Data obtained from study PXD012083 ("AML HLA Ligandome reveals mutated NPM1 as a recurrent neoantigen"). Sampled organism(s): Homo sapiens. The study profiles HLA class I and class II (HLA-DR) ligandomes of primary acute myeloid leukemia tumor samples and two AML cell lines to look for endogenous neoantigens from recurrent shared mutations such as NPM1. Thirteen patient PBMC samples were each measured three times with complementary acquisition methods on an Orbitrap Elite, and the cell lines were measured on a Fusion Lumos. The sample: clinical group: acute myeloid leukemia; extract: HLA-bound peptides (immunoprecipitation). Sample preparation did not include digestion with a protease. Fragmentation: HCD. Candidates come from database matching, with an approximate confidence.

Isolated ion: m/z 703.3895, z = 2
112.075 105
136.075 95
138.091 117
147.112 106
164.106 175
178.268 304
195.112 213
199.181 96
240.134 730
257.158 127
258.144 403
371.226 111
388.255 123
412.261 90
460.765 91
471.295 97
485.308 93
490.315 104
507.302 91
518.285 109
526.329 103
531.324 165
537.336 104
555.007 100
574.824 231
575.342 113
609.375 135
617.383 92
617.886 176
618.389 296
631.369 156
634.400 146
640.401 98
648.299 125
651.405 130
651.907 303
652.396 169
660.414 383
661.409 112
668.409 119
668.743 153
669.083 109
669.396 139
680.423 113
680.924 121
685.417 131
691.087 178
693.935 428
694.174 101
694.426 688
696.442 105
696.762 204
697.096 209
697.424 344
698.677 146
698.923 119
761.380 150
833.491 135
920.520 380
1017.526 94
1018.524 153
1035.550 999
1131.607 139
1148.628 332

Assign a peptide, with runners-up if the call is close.
- GSLLDSCTKLLQK, 99%

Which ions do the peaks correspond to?
147.11 (y1) | 388.26 (y3) | 833.49 (y7) | 920.52 (y8) | 460.77 (y8++) | 1035.55 (y9) | 518.29 (y9++) | 1148.63 (y10) | 574.82 (y10++) | 631.37 (y11++) | 258.14 (b3) | 371.23 (b4) | 1018.52 (b10) | 1131.61 (b11) | 257.16 (y2-H2O) | 1017.53 (y9-H2O) | 240.13 (b3-H2O)

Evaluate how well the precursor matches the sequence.
The m/z calculates to 703.3896, so the error is -0.1 ppm.

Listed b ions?
b3, b4, b10 and b11.

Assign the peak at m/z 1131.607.
At m/z 1131.607: b11, corresponding to the first 11 residues (GSLLDSCTKLL), charge 1+.